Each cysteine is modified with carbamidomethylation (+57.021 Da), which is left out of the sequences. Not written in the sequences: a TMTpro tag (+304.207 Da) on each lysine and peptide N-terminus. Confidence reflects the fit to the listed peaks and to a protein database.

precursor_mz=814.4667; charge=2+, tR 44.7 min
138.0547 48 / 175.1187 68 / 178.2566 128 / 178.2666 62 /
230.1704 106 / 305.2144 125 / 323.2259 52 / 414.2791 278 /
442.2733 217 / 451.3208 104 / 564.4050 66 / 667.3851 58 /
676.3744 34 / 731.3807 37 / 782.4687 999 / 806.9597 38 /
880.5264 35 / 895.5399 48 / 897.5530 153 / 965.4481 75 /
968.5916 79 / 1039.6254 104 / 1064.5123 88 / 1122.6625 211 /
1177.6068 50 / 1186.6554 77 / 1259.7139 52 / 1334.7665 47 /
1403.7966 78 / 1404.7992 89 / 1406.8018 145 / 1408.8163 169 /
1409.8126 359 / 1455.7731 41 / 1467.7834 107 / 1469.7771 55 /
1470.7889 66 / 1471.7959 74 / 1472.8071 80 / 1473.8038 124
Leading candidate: HSFCEVLK (leaning); alternatively HM[Oxidation]AAPLIGQLTR (doubtful)
Neutral mass: 1626.919 Da
Assignments (first sequence): intact tag 305.2144; a1 414.2791; b1 442.2733; y1 451.3208; y2 564.4050; b3 676.3744; b5 965.4481; b6 1064.5123; b7 1177.6068; y7 1186.6554

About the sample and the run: The origin of the sample is Mus musculus. Experimental condition: material: heart. Protease for the digest: trypsin. The peptide ions were fragmented by HCD; the mass spectrometer was Orbitrap Fusion Lumos.